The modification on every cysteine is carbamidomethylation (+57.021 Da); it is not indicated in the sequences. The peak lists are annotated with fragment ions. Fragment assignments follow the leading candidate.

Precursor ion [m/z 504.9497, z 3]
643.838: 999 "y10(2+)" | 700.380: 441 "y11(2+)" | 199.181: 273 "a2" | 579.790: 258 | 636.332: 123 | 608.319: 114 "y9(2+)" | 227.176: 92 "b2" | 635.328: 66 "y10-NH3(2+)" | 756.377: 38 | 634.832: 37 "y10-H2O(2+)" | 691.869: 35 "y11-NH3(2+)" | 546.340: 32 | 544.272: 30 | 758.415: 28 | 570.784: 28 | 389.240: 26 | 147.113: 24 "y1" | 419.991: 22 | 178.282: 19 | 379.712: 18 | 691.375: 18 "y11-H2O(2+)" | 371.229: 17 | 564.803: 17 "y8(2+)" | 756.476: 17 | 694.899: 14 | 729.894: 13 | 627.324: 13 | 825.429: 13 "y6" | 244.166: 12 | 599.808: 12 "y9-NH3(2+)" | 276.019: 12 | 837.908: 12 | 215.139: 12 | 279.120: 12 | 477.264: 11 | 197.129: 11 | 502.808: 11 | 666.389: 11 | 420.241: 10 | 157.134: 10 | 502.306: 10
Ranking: {"ILASFREMVYRK": "99%"}
Formula: C69H113N19O17S
Theoretical neutral mass: 1511.8283 Da
Precursor mass error: -0.6 ppm
Bonds covered: 6 of 11
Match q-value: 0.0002
Order taken from the database: F5-R6, E7-R11

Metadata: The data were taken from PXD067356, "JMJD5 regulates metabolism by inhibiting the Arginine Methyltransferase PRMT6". The study covers Homo sapiens and Mus musculus. Sample details: genotype: JMJD5 wild type. Enzyme: trypsin. Setup: Orbitrap Fusion Lumos, HCD.